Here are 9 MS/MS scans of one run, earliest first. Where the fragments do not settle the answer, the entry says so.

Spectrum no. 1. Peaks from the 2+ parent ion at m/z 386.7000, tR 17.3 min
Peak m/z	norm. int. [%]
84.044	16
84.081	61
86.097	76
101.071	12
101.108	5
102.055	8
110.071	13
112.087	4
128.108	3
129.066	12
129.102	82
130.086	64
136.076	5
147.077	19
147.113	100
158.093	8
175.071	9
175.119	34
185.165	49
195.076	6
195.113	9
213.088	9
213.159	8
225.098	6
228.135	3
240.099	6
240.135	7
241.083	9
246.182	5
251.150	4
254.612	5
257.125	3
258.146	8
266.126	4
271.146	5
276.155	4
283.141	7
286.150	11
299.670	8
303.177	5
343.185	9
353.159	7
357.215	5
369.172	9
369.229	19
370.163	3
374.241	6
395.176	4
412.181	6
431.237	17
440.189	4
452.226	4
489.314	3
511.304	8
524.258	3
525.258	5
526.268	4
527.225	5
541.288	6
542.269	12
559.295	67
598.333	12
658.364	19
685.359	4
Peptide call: SSSHQVK
How sure: 99%
Monoisotopic mass: 771.3875 Da
Bond coverage: 6 of 6
Neutral mass: 771.385 Da
Peak annotations: 147.113 [y1] | 246.182 [y2] | 374.241 [y3] | 511.304 [y4] | 598.333 [y5] | 299.670 [y5++] | 685.359 [y6] | 343.185 [y6++] | 175.071 [b2] | 527.225 [b5] | 129.102 [y1-H2O] | 130.086 [y1-NH3] | 357.215 [y3-NH3] | 147.077 [a2] | 353.159 [int SHQ] | 440.189 [int SSHQ] | 452.226 [int SHQV] | 84.044 [imm. Q-NH3] | 84.081 [imm. K-NH3] | 101.071 [imm. Q] | 101.108 [imm. K] | 110.071 [imm. H]

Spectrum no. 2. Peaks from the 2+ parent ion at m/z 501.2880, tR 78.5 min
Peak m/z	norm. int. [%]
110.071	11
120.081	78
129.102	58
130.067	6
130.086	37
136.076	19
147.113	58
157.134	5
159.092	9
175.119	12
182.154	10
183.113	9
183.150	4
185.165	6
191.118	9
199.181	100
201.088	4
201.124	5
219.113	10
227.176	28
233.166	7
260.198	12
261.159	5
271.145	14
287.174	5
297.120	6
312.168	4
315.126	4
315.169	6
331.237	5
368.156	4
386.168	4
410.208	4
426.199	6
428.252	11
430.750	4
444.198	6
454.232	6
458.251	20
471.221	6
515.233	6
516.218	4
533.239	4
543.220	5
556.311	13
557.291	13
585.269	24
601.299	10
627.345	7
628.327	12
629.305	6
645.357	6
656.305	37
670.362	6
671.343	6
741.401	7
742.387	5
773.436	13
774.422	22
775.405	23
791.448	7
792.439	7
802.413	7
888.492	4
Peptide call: LIFAEN(-nh3)AIK
How sure: 75%
Could also be: something else (prob. 25%)
Neutral mass: 1000.561 Da
Peak annotations: 147.113 [y1] | 260.198 [y2] | 331.237 [y3] | 428.252 [y4] | 557.291 [y5] | 628.327 [y6] | 775.405 [y7] | 888.492 [y8] | 227.176 [b2] | 671.343 [b6] | 742.387 [b7] | 129.102 [y1-H2O] | 130.086 [y1-NH3] | 556.311 [b5-H2O] | 199.181 [a2] | 191.118 [int FA-CO] | 201.088 [int AE] | 219.113 [int FA] | 233.166 [int IF-CO] | 261.159 [int IF] | 120.081 [imm. F]

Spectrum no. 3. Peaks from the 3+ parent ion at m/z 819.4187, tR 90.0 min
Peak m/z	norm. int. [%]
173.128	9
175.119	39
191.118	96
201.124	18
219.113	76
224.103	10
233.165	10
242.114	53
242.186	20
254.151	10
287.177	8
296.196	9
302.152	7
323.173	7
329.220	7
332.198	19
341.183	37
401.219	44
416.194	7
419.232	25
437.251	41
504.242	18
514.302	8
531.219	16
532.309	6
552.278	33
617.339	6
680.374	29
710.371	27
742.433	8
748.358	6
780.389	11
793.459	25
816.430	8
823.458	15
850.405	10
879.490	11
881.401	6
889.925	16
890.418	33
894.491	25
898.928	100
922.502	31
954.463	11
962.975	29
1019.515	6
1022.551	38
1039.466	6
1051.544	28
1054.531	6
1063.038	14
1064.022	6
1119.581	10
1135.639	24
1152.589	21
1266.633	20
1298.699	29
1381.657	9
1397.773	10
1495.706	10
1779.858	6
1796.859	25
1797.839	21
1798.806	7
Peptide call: AFISLKPGFNDNSE(me)ELKDYVR
How sure: 55%
Could also be: something else (prob. 45%)
Neutral mass: 2455.234 Da
Peak annotations: 175.119 [y1] | 437.251 [y3] | 552.278 [y4] | 680.374 [y5] | 793.459 [y6] | 922.502 [y7] | 1152.589 [y9] | 1266.633 [y10] | 1381.657 [y11] | 1495.706 [y12] | 748.358 [y12++] | 850.405 [y14++] | 1796.859 [y15] | 898.928 [y15++] | 962.975 [y16++] | 1019.515 [y17++] | 1063.038 [y18++] | 1119.581 [y19++] | 219.113 [b2] | 332.198 [b3] | 419.232 [b4] | 532.309 [b5] | 889.925 [y15-H2O++] | 890.418 [y15-NH3++] | 954.463 [y16-NH3++] | 1054.531 [y18-NH3++] | 401.219 [b4-H2O] | 514.302 [b5-H2O] | 191.118 [a2] | 173.128 [int IS-CO] | 201.124 [int IS] | 242.186 [int LK] | 302.152 [int PGF] | 329.220 [int SLK] | 416.194 [int PGFN] | 531.219 [int PGFND]

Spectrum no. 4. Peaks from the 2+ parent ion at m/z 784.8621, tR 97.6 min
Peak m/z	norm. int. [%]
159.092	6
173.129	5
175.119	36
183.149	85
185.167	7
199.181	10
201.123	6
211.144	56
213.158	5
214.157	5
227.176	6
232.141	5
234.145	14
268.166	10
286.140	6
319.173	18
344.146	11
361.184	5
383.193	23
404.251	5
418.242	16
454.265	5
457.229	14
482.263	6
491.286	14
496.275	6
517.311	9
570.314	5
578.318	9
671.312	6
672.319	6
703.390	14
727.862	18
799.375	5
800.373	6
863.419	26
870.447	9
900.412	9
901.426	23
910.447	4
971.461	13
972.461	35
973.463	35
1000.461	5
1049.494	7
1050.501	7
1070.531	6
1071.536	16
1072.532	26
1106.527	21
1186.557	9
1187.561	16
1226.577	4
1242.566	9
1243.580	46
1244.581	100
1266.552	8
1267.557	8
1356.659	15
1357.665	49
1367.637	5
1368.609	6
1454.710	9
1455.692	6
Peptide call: LSTC(cam)GWC(cam)WVVSGR as its M+1 isotope
How sure: 99%
Monoisotopic mass: 1566.7072 Da
Bond coverage: 11 of 12
Neutral mass: 1567.710 Da (M+1 peak)
Peak annotations: 175.119 [y1] | 232.141 [y2] | 319.173 [y3] | 418.242 [y4] | 517.311 [y5] | 703.390 [y6] | 863.419 [y7] | 1049.494 [y8] | 1106.527 [y9] | 1266.552 [y10] | 201.123 [b2] | 173.129 [a2] | 159.092 [imm. W] | 1050.501 [y8 isotope] | 1267.557 [y10 isotope]

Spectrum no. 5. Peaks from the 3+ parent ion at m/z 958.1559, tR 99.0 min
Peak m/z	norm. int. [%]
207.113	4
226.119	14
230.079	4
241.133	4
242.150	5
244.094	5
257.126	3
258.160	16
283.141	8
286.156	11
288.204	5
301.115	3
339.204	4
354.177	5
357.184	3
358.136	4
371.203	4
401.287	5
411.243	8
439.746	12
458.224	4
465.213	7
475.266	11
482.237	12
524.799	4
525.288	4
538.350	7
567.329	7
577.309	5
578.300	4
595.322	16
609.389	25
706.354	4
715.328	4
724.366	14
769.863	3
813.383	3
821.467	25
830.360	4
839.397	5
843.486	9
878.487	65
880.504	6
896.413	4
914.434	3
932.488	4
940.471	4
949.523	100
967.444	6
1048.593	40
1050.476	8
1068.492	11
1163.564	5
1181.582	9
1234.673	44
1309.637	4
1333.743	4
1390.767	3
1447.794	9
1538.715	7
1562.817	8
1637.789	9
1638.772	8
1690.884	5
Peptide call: AGAGPQIEN(deam)GATLQDGGVWVAGPDAHLLR as its M+1 isotope
How sure: 90%
Monoisotopic mass: 2870.4311 Da
Bond coverage: 23 of 28
Neutral mass: 2871.446 Da (M+1 peak)
Peak annotations: 288.204 [y2] | 401.287 [y3] | 538.350 [y4] | 609.389 [y5] | 821.467 [y7] | 411.243 [y7++] | 878.487 [y8] | 439.746 [y8++] | 949.523 [y9] | 475.266 [y9++] | 1048.593 [y10] | 524.799 [y10++] | 1234.673 [y11] | 1333.743 [y12] | 1390.767 [y13] | 1447.794 [y14] | 1562.817 [y15] | 1690.884 [y16] | 257.126 [b4] | 354.177 [b5] | 482.237 [b6] | 595.322 [b7] | 724.366 [b8] | 839.397 [b9] | 896.413 [b10] | 967.444 [b11] | 1068.492 [b12] | 1181.582 [b13] | 1309.637 [b14] | 1538.715 [b17] | 1637.789 [b18] | 932.488 [y9-NH3] | 465.213 [b6-NH3] | 577.309 [b7-H2O] | 578.300 [b7-NH3] | 706.354 [b8-H2O] | 1050.476 [b12-H2O] | 1163.564 [b13-H2O] | 567.329 [a7] | 226.119 [int PQ] | 230.079 [int DGG] | 242.150 [int QI] | 244.094 [int QD] | 258.160 [int VW-CO] | 283.141 [int GPQ] | 286.156 [int VW] | 301.115 [int QDG] | 339.204 [int PQI] | 358.136 [int QDGG] | 458.224 [int TLQD]

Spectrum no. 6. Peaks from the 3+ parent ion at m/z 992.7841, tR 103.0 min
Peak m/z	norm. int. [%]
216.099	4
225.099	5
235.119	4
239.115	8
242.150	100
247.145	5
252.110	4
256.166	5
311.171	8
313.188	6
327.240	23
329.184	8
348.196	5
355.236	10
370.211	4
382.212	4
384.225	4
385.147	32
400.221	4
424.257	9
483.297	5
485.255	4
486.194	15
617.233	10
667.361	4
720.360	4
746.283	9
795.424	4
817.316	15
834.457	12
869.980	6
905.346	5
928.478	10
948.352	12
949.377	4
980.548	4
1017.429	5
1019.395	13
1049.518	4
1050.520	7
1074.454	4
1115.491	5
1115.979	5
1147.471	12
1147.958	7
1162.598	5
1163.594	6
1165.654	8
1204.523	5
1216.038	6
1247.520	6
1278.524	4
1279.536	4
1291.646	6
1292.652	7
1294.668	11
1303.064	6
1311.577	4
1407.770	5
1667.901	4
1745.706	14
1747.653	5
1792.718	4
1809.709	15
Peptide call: VAAIQSIFISHPTGEM(ox)MQAMAEMTHND
How sure: 55%
Could also be: VAAIQSIFISHPTGEMM(ox)QAMAEMTHND (prob. 35%)
Positional isomers that this scan does not fully resolve.
Neutral mass: 2975.330 Da
Peak annotations (top candidate): 385.147 [y3] | 486.194 [y4] | 617.233 [y5] | 746.283 [y6] | 817.316 [y7] | 948.352 [y8] | 1019.395 [y9] | 1147.471 [y10] | 1809.709 [y16] | 905.346 [y16++] | 1247.520 [y22++] | 1311.577 [y23++] | 242.150 [b3] | 355.236 [b4] | 483.297 [b5] | 1745.706 [y16-CH4SO] | 1303.064 [y23-NH3++] | 327.240 [a4] | 216.099 [int QS] | 225.099 [int SH] | 235.119 [int HP] | 239.115 [int TH] | 252.110 [int HN] | 256.166 [int AAI] | 311.171 [int IQS-H2O] | 313.188 [int AIQ] | 329.184 [int IQS] | 384.225 [int AAIQ] | 400.221 [int AIQS] | 485.255 [int FISH]

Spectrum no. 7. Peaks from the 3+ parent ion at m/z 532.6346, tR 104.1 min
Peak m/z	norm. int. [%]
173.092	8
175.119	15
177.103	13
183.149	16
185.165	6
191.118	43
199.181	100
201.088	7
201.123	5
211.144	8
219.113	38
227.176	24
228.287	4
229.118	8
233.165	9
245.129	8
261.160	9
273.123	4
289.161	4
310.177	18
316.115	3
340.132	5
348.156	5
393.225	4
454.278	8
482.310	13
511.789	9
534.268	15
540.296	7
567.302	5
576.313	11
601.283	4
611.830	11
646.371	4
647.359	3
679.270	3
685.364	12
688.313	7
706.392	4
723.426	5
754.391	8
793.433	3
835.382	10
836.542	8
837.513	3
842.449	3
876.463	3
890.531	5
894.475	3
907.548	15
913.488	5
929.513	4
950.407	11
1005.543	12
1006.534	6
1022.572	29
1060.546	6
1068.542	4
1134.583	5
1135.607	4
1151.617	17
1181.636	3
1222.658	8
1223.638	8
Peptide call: none found
Neutral mass: 1594.882 Da

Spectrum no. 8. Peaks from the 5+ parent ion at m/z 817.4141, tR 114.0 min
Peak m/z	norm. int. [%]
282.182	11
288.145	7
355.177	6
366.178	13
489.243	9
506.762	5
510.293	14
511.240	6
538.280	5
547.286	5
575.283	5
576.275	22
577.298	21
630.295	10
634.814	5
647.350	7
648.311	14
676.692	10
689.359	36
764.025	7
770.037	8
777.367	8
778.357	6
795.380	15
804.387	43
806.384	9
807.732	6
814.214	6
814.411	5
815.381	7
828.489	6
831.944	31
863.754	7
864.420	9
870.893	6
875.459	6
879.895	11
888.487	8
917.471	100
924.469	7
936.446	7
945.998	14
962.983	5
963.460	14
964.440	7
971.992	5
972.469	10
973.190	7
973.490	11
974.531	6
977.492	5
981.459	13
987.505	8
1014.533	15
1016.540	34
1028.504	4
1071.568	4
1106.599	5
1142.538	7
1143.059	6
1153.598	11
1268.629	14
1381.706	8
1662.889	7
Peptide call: HPALNDFWK(cam)FSNDEIALHDLPAIIDHVLDISGQER
How sure: 65%
Could also be: HPALNDFWKFSND(cam)EIALHDLPAIIDHVLDISGQER (prob. 5%); something else (prob. 30%)
Positional isomers that this scan does not fully resolve.
Neutral mass: 4082.034 Da
Peak annotations (top candidate): 489.243 [y4] | 576.275 [y5] | 689.359 [y6] | 804.387 [y7] | 917.471 [y8] | 1016.540 [y9] | 1153.598 [y10] | 577.298 [y10++] | 1268.629 [y11] | 634.814 [y11++] | 1381.706 [y12] | 1662.889 [y15] | 831.944 [y15++] | 888.487 [y16++] | 945.998 [y17++] | 1014.533 [y18++] | 676.692 [y18+++] | 1106.599 [y20++] | 648.311 [b6] | 795.380 [b7] | 981.459 [b8] | 815.381 [b13++] | 879.895 [b14++] | 936.446 [b15++] | 1028.504 [b17++] | 770.037 [b19+++] | 807.732 [b20+++] | 863.754 [b22+++] | 977.492 [b25+++] | 288.145 [b3-H2O] | 630.295 [b6-H2O] | 777.367 [b7-H2O] | 778.357 [b7-NH3] | 963.460 [b8-H2O] | 964.440 [b8-NH3] | 575.283 [b9-NH3++] | 806.384 [b13-H2O++] | 870.893 [b14-H2O++] | 282.182 [int PAL] | 366.178 [int LHD] | 510.293 [int PAIID] | 647.350 [int PAIIDH]

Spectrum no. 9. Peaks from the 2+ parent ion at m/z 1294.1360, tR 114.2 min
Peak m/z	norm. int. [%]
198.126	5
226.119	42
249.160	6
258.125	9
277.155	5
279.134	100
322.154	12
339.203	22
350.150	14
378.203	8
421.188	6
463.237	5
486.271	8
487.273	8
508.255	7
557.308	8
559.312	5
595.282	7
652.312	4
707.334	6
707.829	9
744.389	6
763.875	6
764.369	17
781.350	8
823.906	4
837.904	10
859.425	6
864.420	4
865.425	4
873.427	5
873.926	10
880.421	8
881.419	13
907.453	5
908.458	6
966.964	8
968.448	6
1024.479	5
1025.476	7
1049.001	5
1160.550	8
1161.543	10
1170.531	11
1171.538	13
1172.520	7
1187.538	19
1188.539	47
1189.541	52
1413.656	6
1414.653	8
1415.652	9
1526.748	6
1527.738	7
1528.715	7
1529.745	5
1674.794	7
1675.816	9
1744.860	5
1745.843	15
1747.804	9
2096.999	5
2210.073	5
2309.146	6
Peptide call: not identified
Neutral mass: 2586.257 Da

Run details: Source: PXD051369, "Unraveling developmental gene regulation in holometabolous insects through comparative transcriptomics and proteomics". The sample derives from Bombyx mori. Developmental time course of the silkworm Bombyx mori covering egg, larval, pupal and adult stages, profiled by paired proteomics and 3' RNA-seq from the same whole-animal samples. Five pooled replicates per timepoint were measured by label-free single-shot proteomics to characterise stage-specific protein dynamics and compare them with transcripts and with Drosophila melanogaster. Sample conditions: material: whole animal; time: egg, freshly laid (white); stage: egg. Proteolysis was carried out with trypsin. Instrument: Orbitrap Exploris 480; fragmentation: HCD.